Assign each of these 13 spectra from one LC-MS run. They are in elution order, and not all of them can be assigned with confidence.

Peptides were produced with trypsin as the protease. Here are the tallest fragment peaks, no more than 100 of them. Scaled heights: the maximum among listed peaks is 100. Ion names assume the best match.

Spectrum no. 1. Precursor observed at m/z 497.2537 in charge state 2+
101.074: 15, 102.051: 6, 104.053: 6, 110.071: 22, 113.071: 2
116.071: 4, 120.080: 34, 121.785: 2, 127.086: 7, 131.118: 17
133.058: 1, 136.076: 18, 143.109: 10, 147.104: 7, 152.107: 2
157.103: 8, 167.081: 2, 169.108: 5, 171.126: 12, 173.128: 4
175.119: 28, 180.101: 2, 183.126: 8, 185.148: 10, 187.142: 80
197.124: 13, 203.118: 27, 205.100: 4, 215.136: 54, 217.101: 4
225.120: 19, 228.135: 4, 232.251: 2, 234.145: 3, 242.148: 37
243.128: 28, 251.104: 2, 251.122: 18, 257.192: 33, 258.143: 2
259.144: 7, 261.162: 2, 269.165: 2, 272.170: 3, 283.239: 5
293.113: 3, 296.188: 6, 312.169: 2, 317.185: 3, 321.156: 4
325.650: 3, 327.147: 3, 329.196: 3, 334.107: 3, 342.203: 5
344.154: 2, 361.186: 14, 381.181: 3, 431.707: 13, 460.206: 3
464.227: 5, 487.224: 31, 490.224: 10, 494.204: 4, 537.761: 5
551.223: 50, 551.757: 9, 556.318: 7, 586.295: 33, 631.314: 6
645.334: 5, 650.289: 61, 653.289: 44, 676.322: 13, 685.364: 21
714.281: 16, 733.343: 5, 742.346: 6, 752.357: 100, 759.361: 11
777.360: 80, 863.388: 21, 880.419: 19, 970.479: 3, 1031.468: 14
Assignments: y1 +R (175.12), y3 +GE (361.19), y4 +E (490.22), y5 +Y (653.29), y5^2 (327.15), y6 +V (752.36), y7 +Q (880.42), b2 +IQ (242.15), y3-NH3 (344.15), y7-NH3 (863.39), y7-H2O^2 (431.71), b2-NH3 (225.12), immonium Y (136.08)
ID: IQVYEGER [0.95]
Monoisotopic mass: 992.4927 Da | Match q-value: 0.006

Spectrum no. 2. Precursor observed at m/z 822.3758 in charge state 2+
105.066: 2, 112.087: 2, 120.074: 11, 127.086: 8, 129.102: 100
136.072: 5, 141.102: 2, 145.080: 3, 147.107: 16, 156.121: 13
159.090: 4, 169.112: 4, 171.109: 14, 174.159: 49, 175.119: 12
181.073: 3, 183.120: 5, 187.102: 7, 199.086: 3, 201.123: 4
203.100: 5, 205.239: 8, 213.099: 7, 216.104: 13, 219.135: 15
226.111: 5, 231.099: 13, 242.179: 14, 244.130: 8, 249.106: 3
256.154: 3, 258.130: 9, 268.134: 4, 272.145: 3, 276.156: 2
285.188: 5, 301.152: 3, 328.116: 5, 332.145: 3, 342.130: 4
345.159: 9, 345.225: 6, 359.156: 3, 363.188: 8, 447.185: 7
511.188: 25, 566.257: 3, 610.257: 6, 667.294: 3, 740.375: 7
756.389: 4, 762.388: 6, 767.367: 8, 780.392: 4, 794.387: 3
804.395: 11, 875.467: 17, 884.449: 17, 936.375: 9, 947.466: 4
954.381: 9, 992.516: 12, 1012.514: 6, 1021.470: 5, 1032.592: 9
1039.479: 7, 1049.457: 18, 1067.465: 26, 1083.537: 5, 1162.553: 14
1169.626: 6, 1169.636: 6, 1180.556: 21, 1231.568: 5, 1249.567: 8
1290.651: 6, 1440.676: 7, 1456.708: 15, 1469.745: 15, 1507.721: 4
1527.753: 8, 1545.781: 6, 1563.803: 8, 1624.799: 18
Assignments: -
ID: not identified

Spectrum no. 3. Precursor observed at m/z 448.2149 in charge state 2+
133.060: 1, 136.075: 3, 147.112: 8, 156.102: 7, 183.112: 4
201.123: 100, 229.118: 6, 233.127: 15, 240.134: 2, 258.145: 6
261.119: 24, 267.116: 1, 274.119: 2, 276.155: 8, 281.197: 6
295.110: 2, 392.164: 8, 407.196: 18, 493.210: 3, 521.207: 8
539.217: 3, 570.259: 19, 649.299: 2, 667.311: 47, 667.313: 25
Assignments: y1 +K (147.11), y2 +E (276.16), y3 +M (407.20), y4 +Y (570.26), y5 +P (667.31), b2 +DI (229.12), y2-H2O (258.15), y5-H2O (649.30), a2 (201.12), internal YM-CO (267.12), internal YM (295.11), internal PYM (392.16), internal PYME (521.21), immonium Y (136.08)
ID: DIPYMEK [0.90]
Monoisotopic mass: 894.4157 Da | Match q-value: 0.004

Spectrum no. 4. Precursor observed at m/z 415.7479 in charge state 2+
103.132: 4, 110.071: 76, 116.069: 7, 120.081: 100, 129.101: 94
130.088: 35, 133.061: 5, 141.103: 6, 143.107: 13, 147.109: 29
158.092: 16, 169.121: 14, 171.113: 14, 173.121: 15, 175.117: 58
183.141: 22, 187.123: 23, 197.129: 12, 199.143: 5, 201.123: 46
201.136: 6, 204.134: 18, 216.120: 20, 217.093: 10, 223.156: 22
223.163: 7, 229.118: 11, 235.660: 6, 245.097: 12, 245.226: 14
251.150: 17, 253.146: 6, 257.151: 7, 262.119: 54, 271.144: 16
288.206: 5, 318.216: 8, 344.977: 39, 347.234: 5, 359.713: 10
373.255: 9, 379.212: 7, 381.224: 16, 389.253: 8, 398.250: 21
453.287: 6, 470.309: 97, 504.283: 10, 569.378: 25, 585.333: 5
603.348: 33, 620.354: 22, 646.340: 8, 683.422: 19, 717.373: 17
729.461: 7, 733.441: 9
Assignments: y1 +R (175.12), y3 +VV (373.26), y4 +P (470.31), y4^2 (235.66), y5 +V (569.38), y6 +N (683.42), b2 +FN (262.12), y1-NH3 (158.09), y4-NH3 (453.29), immonium F (120.08)
ID: FNVPVVR [0.80]

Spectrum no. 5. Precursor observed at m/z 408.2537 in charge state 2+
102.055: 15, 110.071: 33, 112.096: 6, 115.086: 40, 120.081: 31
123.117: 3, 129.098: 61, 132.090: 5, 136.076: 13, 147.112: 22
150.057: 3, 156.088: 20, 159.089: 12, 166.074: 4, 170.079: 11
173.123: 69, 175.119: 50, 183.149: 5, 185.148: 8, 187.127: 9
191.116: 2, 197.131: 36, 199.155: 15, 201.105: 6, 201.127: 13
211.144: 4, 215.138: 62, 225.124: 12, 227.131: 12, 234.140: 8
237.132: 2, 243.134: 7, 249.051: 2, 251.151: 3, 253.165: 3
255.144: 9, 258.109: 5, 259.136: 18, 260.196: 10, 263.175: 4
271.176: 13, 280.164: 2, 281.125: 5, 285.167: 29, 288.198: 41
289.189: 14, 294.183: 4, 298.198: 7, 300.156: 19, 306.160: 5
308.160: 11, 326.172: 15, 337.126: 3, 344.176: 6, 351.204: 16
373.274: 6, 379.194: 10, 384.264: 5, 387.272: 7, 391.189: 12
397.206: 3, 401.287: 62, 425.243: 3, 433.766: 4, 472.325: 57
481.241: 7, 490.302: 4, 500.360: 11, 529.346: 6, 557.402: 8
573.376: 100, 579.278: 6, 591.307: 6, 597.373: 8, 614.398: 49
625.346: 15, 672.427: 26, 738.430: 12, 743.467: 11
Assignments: y1 +R (175.12), y3 +LL (401.29), y4 +A (472.33), y5 +T (573.38), b2 +EL (243.13), y2-NH3 (271.18), y3-NH3 (384.26), b2-H2O (225.12), b3-H2O (326.17), b4-H2O (397.21), a1 (102.06), a2 (215.14)
ID: ELTALLR [0.90]
Monoisotopic mass: 814.4913 Da | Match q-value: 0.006

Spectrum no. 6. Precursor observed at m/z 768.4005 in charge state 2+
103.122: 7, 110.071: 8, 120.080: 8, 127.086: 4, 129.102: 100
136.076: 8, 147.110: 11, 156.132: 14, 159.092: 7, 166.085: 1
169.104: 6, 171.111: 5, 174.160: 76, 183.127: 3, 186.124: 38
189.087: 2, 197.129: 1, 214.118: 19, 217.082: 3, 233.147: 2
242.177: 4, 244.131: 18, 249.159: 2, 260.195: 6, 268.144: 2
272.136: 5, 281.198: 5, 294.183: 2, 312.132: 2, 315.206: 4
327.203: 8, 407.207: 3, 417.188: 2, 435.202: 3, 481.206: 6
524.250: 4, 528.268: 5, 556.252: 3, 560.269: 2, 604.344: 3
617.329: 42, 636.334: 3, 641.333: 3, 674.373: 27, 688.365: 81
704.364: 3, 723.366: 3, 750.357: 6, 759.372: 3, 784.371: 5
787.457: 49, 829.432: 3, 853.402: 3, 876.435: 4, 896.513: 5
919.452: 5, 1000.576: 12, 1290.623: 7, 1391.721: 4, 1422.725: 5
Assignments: -
ID: no confident match

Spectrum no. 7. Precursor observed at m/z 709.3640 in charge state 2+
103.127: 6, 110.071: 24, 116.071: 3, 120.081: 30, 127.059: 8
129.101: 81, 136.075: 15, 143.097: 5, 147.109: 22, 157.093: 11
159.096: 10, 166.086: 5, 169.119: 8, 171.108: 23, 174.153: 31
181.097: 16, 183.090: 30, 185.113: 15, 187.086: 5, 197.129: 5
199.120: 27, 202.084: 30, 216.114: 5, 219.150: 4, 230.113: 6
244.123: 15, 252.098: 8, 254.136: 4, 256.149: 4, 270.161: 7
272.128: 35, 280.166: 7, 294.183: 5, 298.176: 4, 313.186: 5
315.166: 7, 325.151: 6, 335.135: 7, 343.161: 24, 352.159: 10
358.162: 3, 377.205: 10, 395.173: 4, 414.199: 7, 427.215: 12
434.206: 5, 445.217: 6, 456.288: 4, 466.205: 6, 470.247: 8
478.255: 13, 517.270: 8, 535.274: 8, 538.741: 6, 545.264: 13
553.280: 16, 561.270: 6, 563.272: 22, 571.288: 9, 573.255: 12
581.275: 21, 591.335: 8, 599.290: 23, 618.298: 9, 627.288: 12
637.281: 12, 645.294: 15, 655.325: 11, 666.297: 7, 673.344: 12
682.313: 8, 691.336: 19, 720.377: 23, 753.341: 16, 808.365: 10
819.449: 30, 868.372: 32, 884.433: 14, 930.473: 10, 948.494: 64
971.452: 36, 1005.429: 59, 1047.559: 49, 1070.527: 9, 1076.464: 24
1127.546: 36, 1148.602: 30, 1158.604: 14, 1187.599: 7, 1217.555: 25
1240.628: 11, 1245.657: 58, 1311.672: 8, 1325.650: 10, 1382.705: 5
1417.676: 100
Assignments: -
ID: no peptide assigned

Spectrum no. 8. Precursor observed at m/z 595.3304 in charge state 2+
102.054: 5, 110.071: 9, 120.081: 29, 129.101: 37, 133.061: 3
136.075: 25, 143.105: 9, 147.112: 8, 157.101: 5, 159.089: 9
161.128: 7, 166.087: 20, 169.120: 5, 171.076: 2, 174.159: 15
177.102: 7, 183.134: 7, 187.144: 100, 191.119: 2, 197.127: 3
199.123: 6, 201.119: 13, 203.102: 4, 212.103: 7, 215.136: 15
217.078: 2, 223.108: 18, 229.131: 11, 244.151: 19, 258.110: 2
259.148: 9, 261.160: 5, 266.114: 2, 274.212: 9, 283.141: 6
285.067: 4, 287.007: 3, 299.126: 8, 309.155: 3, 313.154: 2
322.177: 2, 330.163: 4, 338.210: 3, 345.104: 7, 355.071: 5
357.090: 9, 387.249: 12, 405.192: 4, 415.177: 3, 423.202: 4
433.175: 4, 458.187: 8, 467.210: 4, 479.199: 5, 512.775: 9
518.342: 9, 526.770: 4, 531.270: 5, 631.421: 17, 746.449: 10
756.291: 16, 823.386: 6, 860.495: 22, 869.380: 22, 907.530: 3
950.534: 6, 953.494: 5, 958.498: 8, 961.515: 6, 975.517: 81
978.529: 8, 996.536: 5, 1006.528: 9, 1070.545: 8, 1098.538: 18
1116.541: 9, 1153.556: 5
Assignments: -
ID: no reliable match

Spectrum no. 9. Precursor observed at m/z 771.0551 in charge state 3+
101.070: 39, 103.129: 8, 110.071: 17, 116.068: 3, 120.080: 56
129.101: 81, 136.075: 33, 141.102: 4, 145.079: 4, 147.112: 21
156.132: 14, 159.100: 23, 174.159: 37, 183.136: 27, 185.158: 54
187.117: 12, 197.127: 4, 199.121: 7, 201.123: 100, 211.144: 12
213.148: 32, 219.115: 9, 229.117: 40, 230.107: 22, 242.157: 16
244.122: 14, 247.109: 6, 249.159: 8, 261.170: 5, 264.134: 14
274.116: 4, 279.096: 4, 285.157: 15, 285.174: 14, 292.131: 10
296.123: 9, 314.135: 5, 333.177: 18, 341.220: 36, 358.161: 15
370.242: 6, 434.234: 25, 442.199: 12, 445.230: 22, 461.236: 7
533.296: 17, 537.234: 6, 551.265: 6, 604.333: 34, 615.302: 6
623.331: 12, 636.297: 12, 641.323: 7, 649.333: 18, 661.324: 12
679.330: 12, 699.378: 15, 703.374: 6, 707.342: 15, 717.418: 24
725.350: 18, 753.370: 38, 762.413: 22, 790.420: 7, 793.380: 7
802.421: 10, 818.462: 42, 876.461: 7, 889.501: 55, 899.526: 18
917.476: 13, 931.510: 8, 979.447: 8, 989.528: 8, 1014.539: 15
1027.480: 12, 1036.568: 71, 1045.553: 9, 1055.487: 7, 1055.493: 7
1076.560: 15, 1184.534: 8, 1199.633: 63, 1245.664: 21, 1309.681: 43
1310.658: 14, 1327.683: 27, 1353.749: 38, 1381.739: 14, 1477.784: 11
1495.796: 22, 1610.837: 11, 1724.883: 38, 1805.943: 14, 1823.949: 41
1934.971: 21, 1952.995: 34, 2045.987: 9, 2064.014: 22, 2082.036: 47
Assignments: -
ID: no reliable match

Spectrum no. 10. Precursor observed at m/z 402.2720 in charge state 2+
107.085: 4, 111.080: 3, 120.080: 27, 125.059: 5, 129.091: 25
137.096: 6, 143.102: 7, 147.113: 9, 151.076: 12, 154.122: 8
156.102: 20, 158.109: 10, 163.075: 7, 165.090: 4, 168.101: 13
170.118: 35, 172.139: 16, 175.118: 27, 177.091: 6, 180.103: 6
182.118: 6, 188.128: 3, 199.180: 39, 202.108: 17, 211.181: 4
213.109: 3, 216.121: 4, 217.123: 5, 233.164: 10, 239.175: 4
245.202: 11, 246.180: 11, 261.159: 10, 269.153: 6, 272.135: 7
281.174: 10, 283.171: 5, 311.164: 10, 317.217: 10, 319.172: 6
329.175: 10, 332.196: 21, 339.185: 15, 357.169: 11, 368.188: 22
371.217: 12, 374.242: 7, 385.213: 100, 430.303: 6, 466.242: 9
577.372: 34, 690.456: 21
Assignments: y1 +K (147.11), y2 +V (246.18), y3 +A (317.22), y4 +L (430.30), y5 +F (577.37), y6 +L (690.46), b3 +LLF (374.24), a2 (199.18), internal FLA (332.20), immonium F (120.08)
ID: LLFLAVK [0.85] / LLFAIVK [0.05]
More than one peptide fits the precursor and some of the fragments.
Monoisotopic mass: 802.5317 Da | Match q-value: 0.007

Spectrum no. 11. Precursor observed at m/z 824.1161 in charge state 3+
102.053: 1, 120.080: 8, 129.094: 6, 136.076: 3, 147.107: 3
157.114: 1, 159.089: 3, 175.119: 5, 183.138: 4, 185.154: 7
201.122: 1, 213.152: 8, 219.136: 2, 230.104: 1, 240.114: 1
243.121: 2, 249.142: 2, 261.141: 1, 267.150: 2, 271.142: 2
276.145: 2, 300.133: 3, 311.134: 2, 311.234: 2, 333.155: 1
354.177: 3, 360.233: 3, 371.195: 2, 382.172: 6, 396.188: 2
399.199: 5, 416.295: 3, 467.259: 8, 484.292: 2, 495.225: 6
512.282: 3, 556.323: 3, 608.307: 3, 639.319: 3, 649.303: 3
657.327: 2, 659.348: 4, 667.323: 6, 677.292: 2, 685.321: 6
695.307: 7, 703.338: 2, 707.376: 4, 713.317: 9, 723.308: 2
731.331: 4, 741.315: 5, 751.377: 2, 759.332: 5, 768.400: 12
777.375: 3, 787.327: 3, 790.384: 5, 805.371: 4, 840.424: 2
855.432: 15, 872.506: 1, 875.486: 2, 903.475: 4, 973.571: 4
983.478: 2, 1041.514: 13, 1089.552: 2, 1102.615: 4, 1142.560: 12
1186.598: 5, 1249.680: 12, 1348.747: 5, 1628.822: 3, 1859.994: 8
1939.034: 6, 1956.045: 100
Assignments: -
ID: none found

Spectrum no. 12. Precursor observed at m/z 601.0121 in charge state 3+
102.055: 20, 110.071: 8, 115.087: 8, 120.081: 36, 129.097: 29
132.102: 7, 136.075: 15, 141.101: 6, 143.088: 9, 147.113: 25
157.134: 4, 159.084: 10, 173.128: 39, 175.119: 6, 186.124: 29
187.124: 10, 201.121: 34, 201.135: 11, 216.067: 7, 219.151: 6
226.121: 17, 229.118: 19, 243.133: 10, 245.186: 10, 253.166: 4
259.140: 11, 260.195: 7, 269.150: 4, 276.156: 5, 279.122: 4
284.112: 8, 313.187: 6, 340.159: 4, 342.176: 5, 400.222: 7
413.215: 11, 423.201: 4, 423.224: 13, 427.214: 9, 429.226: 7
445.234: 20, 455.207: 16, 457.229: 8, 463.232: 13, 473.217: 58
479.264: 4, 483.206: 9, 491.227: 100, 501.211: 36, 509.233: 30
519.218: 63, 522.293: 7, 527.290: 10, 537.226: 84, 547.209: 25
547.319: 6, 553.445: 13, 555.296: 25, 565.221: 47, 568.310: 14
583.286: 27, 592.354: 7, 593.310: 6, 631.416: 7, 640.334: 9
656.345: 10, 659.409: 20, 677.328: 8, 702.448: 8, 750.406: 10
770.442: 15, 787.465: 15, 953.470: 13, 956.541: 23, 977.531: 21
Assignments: -
ID: not identified

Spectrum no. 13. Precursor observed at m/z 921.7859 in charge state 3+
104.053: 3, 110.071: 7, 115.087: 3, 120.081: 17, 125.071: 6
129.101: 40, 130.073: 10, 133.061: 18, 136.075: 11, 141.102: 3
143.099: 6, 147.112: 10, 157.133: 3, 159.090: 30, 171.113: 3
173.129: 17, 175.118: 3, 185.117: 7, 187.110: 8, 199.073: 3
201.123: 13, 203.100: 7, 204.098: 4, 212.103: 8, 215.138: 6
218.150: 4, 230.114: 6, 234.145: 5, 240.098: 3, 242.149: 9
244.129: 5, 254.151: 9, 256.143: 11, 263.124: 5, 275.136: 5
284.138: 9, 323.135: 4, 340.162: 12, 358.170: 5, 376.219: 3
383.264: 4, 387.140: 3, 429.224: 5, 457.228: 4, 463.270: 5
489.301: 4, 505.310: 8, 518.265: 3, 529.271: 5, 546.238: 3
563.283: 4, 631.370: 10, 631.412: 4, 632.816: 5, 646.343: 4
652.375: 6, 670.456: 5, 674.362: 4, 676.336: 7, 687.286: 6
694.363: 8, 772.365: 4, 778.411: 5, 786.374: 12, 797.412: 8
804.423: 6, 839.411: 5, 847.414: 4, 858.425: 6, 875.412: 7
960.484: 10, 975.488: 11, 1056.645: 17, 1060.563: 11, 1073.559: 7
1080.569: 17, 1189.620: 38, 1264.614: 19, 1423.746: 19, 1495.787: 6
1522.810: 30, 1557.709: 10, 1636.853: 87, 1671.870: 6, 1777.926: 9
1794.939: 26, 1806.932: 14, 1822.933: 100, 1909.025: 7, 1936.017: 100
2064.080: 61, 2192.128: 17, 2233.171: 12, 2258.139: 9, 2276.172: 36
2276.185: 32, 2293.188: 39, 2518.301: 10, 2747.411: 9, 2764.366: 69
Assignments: -
ID: unidentified